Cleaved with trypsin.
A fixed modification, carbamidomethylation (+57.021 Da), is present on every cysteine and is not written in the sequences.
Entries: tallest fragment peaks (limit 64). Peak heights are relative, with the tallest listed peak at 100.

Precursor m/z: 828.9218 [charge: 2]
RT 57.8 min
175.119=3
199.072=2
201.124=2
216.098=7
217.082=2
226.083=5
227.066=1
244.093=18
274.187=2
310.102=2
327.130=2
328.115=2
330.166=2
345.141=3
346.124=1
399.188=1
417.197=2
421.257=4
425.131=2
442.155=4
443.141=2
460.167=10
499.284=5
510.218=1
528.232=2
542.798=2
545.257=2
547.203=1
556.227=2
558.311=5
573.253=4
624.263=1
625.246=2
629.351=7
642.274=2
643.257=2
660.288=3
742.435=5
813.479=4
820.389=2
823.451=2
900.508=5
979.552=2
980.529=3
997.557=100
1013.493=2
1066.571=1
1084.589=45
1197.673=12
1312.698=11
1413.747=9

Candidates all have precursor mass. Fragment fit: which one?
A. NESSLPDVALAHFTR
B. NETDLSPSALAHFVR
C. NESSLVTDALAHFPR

B

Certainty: 0.99
Marked peaks: 175.119 y1+, 199.072 internal-TD-H2O, 201.124 internal-LS, 216.098 a2+, 217.082 internal-TD, 226.083 b2-H2O+, 227.066 b2-NH3+, 244.093 b2+, 274.187 y2+, 327.130 b3-H2O+, 328.115 b3-NH3+, 330.166 internal-TDL, 345.141 b3+, 346.124 internal-ETD, 417.197 internal-TDLS, 421.257 y3+, 442.155 b4-H2O+, 443.141 b4-NH3+, 460.167 b4+, 499.284 y9++, 542.798 y10++, 545.257 a5+, 556.227 b5-NH3+, 558.311 y4+, 573.253 b5+, 629.351 y5+, 642.274 b6-H2O+, 643.257 b6-NH3+, 660.288 b6+, 742.435 y6+, 813.479 y7+, 900.508 y8+, 979.552 y9-H2O+, 980.529 y9-NH3+, 997.557 y9+, 1066.571 y10-H2O+, 1084.589 y10+, 1197.673 y11+, 1312.698 y12+, 1413.747 y13+